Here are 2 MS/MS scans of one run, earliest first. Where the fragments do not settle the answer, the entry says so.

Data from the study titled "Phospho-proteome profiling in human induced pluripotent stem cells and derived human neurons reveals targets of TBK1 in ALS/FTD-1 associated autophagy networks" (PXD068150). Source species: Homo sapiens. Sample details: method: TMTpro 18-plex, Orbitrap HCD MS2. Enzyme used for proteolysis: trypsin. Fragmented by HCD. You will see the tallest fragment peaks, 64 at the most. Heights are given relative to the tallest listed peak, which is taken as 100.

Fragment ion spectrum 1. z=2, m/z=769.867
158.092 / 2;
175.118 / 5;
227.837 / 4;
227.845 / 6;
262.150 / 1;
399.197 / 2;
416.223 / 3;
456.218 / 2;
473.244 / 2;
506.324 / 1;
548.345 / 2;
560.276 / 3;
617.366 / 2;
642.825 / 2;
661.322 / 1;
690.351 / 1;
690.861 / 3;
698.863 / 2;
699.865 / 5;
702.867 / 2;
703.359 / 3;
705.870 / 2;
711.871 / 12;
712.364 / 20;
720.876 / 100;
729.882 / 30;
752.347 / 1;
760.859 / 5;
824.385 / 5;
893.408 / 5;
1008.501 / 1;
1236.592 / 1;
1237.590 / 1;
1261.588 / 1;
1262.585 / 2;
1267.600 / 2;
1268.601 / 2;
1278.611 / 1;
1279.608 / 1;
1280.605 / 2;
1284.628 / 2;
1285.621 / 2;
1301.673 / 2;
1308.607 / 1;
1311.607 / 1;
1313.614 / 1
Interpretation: (tmtpro)-SRS(ph)YTSGPGSR (99%)
Calculated monoisotopic mass: 1537.7211 Da; Bonds covered: 8 of 10; Organism: Homo sapiens
Peak annotations: 175.118 y(1), 262.150 y(2), 416.223 y(4), 473.244 y(5), 560.276 y(6), 661.322 y(7), 824.385 y(8), 548.345 b(2), 158.092 y(1)-NH3, 399.197 y(4)-NH3, 456.218 y(5)-NH3, 893.408 y(9)-H3PO4, 617.366 b(3)-H3PO4, 720.876 precursor-H3PO4++, 760.859 precursor-H2O++

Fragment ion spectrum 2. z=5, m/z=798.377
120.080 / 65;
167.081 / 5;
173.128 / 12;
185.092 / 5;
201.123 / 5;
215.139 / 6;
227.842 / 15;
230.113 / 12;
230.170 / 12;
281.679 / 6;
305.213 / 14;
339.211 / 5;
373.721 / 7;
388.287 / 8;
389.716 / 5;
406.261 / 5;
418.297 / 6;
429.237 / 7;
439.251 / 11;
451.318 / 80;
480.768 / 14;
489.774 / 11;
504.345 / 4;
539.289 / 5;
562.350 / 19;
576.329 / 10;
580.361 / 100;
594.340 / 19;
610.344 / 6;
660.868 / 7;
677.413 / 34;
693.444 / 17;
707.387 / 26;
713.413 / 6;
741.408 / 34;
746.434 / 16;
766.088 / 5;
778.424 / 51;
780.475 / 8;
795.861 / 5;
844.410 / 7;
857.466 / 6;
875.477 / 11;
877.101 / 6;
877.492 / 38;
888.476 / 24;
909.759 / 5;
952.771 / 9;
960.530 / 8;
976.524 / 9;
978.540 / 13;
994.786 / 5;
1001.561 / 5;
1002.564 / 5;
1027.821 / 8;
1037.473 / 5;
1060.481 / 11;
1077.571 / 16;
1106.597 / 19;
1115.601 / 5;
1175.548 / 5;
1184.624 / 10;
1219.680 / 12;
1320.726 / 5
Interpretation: (tmtpro)-TTSFFLNS(ph)PEK(tmtpro)EHQEM(ox)DEGS(ph)QSLEK(tmtpro) at M+1 (65%) or (tmtpro)-TTSFFLNS(ph)PEK(tmtpro)EHQEM(ox)DEGS(ph)Q(deam)SLEK(tmtpro) (15%)
The 1 Da shift has two readings: isotope or deamidation.
Peak annotations for the first candidate: 451.318 y(1), 580.361 y(2), 693.444 y(3), 780.475 y(4), 406.261 b(1), 594.340 b(3), 741.408 b(4), 888.476 b(5), 1001.561 b(6), 1115.601 b(7), 562.350 y(2)-H2O, 281.679 y(2)-H2O++, 576.329 b(3)-H2O, 1184.624 b(8)-H3PO4, 713.413 a(4), 173.128 int SL-CO, 201.123 int SL, 120.080 imm(F), 305.213 cleaved tag, 1002.564 b(6) isotope